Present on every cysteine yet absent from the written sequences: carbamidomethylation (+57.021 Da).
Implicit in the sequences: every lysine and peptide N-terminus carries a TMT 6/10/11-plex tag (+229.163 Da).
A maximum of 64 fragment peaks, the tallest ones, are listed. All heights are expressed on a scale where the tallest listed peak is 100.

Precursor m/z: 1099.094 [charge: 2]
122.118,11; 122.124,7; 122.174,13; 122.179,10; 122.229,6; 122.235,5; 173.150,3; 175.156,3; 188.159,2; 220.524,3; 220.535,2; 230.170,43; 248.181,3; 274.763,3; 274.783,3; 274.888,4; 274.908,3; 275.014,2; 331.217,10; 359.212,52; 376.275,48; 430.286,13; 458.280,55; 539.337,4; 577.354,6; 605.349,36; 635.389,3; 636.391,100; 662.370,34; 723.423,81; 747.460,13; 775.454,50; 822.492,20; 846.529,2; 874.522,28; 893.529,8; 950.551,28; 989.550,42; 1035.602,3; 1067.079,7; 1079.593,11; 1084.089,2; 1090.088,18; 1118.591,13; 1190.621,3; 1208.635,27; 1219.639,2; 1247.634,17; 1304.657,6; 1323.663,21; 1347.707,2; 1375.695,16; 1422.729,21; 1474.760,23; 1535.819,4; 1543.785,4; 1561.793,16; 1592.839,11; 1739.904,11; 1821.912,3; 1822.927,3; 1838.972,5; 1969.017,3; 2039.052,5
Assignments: 376.28 (y1), 539.34 (y2), 636.39 (y3), 723.42 (y4), 822.49 (y5), 893.53 (y6), 950.55 (y7), 1079.59 (y8), 1208.64 (y9), 1323.66 (y10), 1422.73 (y11), 1535.82 (y12), 1592.84 (y13), 1739.90 (y14), 1838.97 (y15), 359.21 (b1), 458.28 (b2), 605.35 (b3), 662.37 (b4), 775.45 (b5), 874.52 (b6), 989.55 (b7), 1118.59 (b8), 1247.63 (b9), 1304.66 (b10), 1375.70 (b11), 1474.76 (b12), 1561.79 (b13), 1821.91 (b15), 1190.62 (y9-18), 1543.79 (b13-18), 331.22 (a1), 430.29 (a2), 577.35 (a3), 747.46 (a5), 846.53 (a6), 1219.64 (a9), 1347.71 (a11), 1090.09 (parent-18^2+), 230.17 (cleaved tag), 1822.93 (b15 isotope)
Leading candidate: EVFGIVDEEGAVSPYK
Estimated probability: 0.99
PTMs: only the fixed ones; Chemical formula: C95[13C]8H159N19[15N]2O31; Calculated monoisotopic mass: 2196.1720 Da; Intensity explained: 90%; Backbone bonds with an ion: 15 of 15; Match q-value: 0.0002; Source protein: Rho termination factor, N-terminal domain (DQK91_04380, A0A6P1ZP84); Location: 34-49; Species: Oceanidesulfovibrio marinus; Observed mass: 2196.173 Da

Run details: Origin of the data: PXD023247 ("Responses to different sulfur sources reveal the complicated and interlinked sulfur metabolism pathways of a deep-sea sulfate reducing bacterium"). Sampled organism(s): Oceanidesulfovibrio marinus. The digestion used trypsin. Fragmentation was carried out by HCD, with Q Exactive Plus as the instrument.